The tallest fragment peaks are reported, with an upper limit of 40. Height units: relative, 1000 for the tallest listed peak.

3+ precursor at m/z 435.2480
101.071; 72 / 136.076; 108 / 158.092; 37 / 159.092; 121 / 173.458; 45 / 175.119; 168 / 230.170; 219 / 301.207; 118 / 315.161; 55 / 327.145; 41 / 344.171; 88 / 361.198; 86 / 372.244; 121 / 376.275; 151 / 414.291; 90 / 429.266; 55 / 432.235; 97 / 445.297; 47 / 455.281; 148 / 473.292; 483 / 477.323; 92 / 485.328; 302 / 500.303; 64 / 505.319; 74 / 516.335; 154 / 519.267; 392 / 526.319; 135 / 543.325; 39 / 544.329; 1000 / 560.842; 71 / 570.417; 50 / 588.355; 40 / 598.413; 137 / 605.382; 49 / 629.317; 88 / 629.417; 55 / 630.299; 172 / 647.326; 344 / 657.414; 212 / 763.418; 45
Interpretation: (+229.16)-AATAIQSAWR 0.99
Mods: a TMT 6/10/11-plex tag on the N-terminus; Theoretical neutral mass: 1302.7247 Da; Mass error: -2.0 ppm; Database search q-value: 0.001; Source protein: IQ domain-containing protein N (IQCN, Q9H0B3); Organism: Homo sapiens; Residues whose order the peaks leave open: none
Fragment matches: 101.071 [immonium Q]; 158.092 [y1-NH3+]; 159.092 [immonium W]; 175.119 [y1+]; 230.170 [intact tag]; 301.207 [b1+]; 315.161 [y5-H2O++]; 344.171 [y2-NH3+]; 361.198 [y2+]; 372.244 [b2+]; 432.235 [y3+]; 445.297 [a3+]; 455.281 [b3-H2O+]; 473.292 [b3+]; 516.335 [a4+]; 519.267 [y4+]; 526.319 [b4-H2O+]; 544.329 [b4+]; 629.317 [y5-H2O+]; 629.417 [a5+]; 630.299 [y5-NH3+]; 647.326 [y5+]; 657.414 [b5+]

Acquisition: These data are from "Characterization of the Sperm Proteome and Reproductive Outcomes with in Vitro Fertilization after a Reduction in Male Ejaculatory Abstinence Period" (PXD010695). The biological source of the sample is Homo sapiens. Recorded for this sample: material: sperm from semen; clinical group: normal. The proteins underwent trypsin digestion. How were the spectra acquired? On Orbitrap Fusion, using HCD.